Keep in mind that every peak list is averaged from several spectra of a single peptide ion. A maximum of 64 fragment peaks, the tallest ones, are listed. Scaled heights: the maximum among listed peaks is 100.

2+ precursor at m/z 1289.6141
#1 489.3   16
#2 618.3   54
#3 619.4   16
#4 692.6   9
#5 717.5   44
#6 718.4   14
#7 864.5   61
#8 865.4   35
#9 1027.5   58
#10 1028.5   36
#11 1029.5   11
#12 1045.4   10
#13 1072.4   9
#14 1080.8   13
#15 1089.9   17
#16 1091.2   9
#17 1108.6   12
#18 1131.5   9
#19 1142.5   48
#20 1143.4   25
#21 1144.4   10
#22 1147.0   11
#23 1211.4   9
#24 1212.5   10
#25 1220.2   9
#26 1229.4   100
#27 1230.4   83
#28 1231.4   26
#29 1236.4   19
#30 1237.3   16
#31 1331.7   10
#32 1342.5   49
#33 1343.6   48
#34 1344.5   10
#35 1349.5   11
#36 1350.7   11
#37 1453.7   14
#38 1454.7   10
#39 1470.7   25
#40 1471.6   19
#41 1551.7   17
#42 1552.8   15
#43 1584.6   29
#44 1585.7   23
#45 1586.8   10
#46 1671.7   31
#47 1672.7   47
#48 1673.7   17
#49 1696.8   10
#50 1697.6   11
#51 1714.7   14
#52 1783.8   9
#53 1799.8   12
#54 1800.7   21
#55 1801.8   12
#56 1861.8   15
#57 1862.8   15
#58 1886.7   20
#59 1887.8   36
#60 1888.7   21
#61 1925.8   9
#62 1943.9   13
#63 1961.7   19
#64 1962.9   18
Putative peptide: SSILAGYSQSNQLSDYFVEQWR
Match confidence: 0.99
Close rivals: none
Calculated monoisotopic mass: 2577.2136 Da; Bonds covered: 13 of 21; Protein match: FMN-dependent NADH:quinone oxidoreductase (azoR, P41407); Position in protein: 9-30; Species: Escherichia coli; Stretches of unproven order: S1-Y7, Q20-R22
Assignments: y9 = 1229.4, y9+i = 1230.4, y6 = 864.5, y7 = 1027.5, y4 = 618.3, y10 = 1342.5, y10+i = 1343.6, y8 = 1142.5, y5 = 717.5, y7+i = 1028.5, y6+i = 865.4, y13 = 1671.7, y12 = 1584.6, y11 = 1470.7, y8+i = 1143.4, y12+i = 1585.7, y15 = 1886.7, b12 = 1236.4, y11+i = 1471.6, b15 = 1551.7, b12+i = 1237.3, y4+i = 619.4, y3 = 489.3, b17+i = 1862.8, b17 = 1861.8, b15+i = 1552.8, y5+i = 718.4, y11-17 = 1453.7, b16 = 1714.7, b18-17 = 1943.9, b11 = 1108.6, y14 = 1799.8, b13 = 1349.5, b13+i = 1350.7, b16-18 = 1696.8, b13-18 = 1331.7, y9-17 = 1212.5, y11-17+i = 1454.7

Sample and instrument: The analysed material came from Escherichia coli. Fragmentation method: CID. Expect fragment mass errors of up to 0.5 m/z.